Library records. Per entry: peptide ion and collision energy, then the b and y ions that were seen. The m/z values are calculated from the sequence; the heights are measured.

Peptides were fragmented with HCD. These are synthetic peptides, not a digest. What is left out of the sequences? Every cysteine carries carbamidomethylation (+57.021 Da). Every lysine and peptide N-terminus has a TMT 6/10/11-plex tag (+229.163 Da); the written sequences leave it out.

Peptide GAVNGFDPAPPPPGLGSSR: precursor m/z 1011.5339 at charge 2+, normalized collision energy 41
175.119 70 y1
262.151 30 y2
287.192 230 b1
349.183 30 y3
358.229 579 b2
406.204 30 y4
457.297 330 b3
519.289 40 y5
571.340 60 b4
576.310 30 y6
628.362 20 b5
673.363 110 y7
770.416 160 y8
867.468 210 y9
890.457 90 b7
964.521 390 y10
1035.558 40 y11
1132.611 999 y12
1247.638 20 y13
1451.728 50 y15

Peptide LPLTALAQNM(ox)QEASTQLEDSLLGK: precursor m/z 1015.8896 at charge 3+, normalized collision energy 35
343.254 589 b1
376.276 440 y1
433.297 999 y2
440.307 20 b2
546.381 579 y3
553.391 130 b3
654.439 220 b4
659.465 150 y4
725.476 529 b5
746.497 340 y5
838.560 559 b6
861.524 270 y6
909.597 529 b7
990.567 380 y7
1037.656 340 b8
1103.651 260 y8
1151.699 170 b9
1231.710 120 y9
1298.734 70 b10
1332.757 110 y10
1419.789 120 y11
1426.793 40 b11
1490.826 80 y12
1555.835 40 b12
1626.872 30 b13

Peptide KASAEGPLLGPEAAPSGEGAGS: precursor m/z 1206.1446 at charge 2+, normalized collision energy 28
477.194 30 y6
564.226 10 y7
587.428 40 b1
658.465 30 b2
661.279 999 y8
732.316 210 y9
745.497 20 b3
803.353 60 y10
804.972 110 b12(2+)
816.534 50 b4
840.490 230 b13(2+)
876.009 509 b14(2+)
924.535 10 b15(2+)
945.577 160 b5
968.051 50 b16(2+)
996.562 20 b17(2+)
1002.598 60 b6
1029.448 110 y12
1061.083 180 b18(2+)
1086.470 250 y13
1089.594 70 b19(2+)
1125.113 150 b20(2+)
1153.623 80 b21(2+)
1199.554 50 y14
1212.735 150 b8
1325.819 340 b9
1382.841 130 b10
1409.691 20 y16
1466.712 30 y17
1608.936 30 b12
1679.973 50 b13
1751.010 130 b14

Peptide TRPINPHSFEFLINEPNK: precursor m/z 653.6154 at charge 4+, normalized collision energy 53
244.163 50 b2(2+)
294.189 70 y3(2+)
331.218 40 b1
349.208 60 b7(3+)
376.276 480 y1
378.219 160 b8(3+)
406.253 669 b5(2+)
427.242 10 b9(3+)
454.779 999 b6(2+)
487.319 90 b2
490.319 519 y2
523.309 669 b7(2+)
566.825 529 b8(2+)
584.372 20 b3
587.371 609 y3
640.359 140 b9(2+)
697.456 50 b4
704.880 250 b10(2+)
716.414 20 y4
778.415 20 b11(2+)
811.499 350 b5
830.457 30 y5
908.552 60 b6
1045.610 30 b7

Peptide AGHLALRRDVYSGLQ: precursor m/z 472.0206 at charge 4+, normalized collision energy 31
147.076 210 y1
248.147 10 b3(2+)
407.246 100 b9(3+)
440.268 10 b10(3+)
494.623 20 b11(3+)
495.288 20 b3
523.633 70 b12(3+)
542.641 999 b13(3+)
580.335 420 b14(3+)
610.365 10 b9(2+)
813.457 60 b13(2+)

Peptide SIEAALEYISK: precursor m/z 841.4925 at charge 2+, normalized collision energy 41
317.202 819 b1
376.276 380 y1
430.286 370 b2
463.308 739 y2
559.329 929 b3
576.392 290 y3
630.366 849 b4
683.395 30 y10(2+)
701.403 999 b5
739.455 340 y4
814.487 480 b6
868.498 220 y5
943.530 709 b7
981.582 150 y6
1052.619 130 y7
1106.593 240 b8
1123.656 100 y8
1219.677 60 b9
1252.699 60 y9
1306.709 20 b10
1365.783 10 y10

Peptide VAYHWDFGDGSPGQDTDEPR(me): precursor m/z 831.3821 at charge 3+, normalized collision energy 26
189.135 40 y1
286.187 430 y2
350.703 220 b4(2+)
415.230 170 y3
443.742 150 b5(2+)
501.256 839 b6(2+)
514.736 809 y9(2+)
530.257 40 y4
558.252 60 y10(2+)
563.339 130 b3
574.790 340 b7(2+)
586.763 30 y11(2+)
603.301 230 b8(2+)
631.305 140 y5
660.814 619 b9(2+)
689.325 310 b10(2+)
700.398 300 b4
732.841 929 b11(2+)
746.332 200 y6
873.907 50 b14(2+)
874.390 80 y7
886.477 60 b5
896.874 80 y16(2+)
931.412 230 y8
1001.504 80 b6
1028.464 999 y9
1039.458 90 b17(2+)
1103.979 130 b18(2+)
1115.496 90 y10
1172.518 220 y11
1287.545 90 y12
1344.566 160 y13
1464.675 130 b11
1491.635 80 y14
1606.662 80 y15

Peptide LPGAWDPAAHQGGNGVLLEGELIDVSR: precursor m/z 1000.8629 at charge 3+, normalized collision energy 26
343.254 666 b1
361.219 222 y3
476.246 111 y4
623.333 222 b10(2+)
687.362 444 b11(2+)
801.405 111 b14(2+)
829.915 111 b15(2+)
869.472 999 b6
879.450 333 b16(2+)
888.479 111 y8
935.992 222 b17(2+)
946.995 222 y18(2+)
992.534 222 b18(2+)
1017.521 111 y9
1057.055 111 b19(2+)
1066.558 666 y21(2+)
1108.599 222 b9
1243.689 111 y11
1329.667 111 y26(2+)